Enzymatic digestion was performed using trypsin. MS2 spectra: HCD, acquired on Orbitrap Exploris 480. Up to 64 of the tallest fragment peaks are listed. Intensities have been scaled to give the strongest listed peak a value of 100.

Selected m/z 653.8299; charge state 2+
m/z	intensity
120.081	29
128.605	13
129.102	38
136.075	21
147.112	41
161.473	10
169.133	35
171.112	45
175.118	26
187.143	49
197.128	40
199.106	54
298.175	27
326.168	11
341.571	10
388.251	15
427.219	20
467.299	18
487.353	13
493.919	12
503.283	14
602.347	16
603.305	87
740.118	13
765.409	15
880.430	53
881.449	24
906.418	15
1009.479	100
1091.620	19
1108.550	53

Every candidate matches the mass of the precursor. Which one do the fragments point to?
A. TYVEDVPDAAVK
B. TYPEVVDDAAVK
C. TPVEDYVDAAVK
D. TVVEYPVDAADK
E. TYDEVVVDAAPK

The answer is C. Per candidate, the matched b and y ions number 4 for A, 4 for B, 12 for C, 2 for D and 2 for E.

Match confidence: high, 99%
Assigned peaks: 129.10 y1-H2O, 136.08 imm Y, 147.11 y1, 169.13 internal-PV-CO, 171.11 a2, 197.13 internal-PV, 199.11 b2, 298.18 b3, 326.17 internal-PVE, 388.25 y4, 427.22 b4, 503.28 y5, 602.35 y6, 603.31 y11^2, 765.41 y7, 880.43 y8, 1009.48 y9, 1108.55 y10